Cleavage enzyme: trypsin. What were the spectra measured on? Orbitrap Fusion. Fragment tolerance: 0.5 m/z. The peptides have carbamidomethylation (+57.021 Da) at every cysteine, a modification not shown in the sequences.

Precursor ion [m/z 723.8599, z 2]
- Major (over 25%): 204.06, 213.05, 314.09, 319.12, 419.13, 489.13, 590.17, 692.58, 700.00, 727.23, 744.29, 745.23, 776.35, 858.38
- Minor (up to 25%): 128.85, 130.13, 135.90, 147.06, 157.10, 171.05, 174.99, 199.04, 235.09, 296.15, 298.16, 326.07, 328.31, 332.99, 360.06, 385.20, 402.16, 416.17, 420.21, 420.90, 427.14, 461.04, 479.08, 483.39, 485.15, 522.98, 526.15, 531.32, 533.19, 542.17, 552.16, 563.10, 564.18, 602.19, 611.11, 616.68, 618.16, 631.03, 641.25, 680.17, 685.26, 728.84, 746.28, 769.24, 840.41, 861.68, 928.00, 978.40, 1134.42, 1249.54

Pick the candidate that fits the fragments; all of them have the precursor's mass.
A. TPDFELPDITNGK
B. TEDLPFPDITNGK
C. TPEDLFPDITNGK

It's A: TPDFELPDITNGK.

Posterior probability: 0.99
Peak identities:
147.06 → y1
171.05 → a2
199.04 → b2
204.06 → y2
296.15 → b3-18
314.09 → b3
402.16 → y4-17
419.13 → y4
461.04 → b4
590.17 → b5
685.26 → b6-18
744.29 → y7
840.41 → y8-17